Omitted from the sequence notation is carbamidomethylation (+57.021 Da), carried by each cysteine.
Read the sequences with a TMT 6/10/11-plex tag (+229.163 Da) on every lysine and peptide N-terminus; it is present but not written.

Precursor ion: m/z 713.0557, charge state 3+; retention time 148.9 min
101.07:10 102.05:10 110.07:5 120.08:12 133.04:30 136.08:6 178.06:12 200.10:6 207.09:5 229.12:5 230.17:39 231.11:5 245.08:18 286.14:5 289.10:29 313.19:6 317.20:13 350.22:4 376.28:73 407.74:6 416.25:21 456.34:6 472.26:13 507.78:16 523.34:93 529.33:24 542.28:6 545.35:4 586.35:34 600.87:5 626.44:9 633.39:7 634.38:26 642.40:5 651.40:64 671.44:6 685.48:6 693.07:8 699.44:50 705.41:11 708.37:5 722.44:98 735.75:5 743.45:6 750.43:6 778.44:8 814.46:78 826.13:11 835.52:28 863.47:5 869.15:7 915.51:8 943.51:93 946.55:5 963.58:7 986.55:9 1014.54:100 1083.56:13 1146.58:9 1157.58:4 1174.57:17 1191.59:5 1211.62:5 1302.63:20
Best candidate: WLGLDEACQLAQFK
Conf.: secure
Modifications: only the fixed ones
Formula: C92[13C]8H155N21[15N]2O26S
Theoretical neutral mass: 2136.1443 Da
Precursor error: +0.4 ppm
Bonds covered: 13 of 13
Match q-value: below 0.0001
Observed mass: 2136.145 Da
Ions assigned:
immonium Q 101.07
immonium E 102.05
immonium F 120.08
immonium C(cam) 133.04
internal-AQ 200.10
internal-LD 229.12
intact tag 230.17
internal-DE 245.08
internal-GLD 286.14
internal-CQ 289.10
internal-QLA 313.19
y1 376.28
b1 416.25
y2 523.34
b2 529.33
b3 586.35
y3-H2O 633.39
y3-NH3 634.38
y3 651.40
a4 671.44
b4 699.44
y4-NH3 705.41
y4 722.44
b5 814.46
y5 835.52
a6 915.51
b6 943.51
y6-NH3 946.55
y6 963.58
a7 986.55
b7 1014.54
a8 1146.58
b8 1174.57
b9 1302.63

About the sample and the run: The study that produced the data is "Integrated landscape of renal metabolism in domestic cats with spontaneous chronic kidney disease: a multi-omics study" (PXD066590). Sample species: Felis catus. The sample: material: kidney medulla. Cleavage enzyme: trypsin. Instrument = Orbitrap Fusion Lumos.